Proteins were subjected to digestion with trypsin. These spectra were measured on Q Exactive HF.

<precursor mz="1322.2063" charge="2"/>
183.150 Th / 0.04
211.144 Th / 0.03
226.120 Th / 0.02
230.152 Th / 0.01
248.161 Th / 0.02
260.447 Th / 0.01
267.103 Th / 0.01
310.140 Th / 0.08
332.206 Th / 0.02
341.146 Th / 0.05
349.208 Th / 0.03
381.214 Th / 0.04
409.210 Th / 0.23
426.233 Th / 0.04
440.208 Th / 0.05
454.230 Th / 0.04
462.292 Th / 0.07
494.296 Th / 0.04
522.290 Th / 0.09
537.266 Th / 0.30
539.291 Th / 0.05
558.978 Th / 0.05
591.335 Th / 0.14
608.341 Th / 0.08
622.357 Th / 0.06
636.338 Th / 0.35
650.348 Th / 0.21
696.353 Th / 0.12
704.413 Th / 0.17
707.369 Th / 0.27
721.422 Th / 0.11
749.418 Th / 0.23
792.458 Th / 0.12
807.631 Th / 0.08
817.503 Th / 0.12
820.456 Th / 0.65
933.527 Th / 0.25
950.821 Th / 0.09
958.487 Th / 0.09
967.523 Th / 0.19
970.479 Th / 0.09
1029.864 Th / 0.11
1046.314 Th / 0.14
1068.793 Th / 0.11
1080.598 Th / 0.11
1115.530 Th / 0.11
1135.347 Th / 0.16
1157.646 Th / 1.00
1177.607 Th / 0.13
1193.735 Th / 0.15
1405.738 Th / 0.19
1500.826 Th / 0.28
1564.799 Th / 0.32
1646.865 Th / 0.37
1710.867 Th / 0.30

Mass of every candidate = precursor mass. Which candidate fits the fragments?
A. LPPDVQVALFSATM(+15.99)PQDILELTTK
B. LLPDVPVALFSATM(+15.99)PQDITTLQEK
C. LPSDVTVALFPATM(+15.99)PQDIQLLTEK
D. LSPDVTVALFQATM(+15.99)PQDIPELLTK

Option A, LPPDVQVALFSATM(+15.99)PQDILELTTK. The number of matched b and y ions is 16 for A, 0 for B, 1 for C and 1 for D.

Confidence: high, 99%
Ions assigned:
mz,ion
183.150,a2
211.144,b2
226.120,internal PQ
230.152,y2-H2O
248.161,y2
310.140,internal PPD
341.146,internal PQD
349.208,y3
409.210,internal PPDV
454.230,internal PQDI
462.292,y4
494.296,a5
522.290,b5
537.266,internal PPDVQ
591.335,y5
622.357,a6
636.338,internal PPDVQV
650.348,b6
696.353,internal PQDILE
704.413,y6
721.422,a7
749.418,b7
792.458,a8
817.503,y7
820.456,b8
933.527,b9
1080.598,b10
1157.646,y10
1405.738,y12
1646.865,y15-CH4SO
1710.867,y15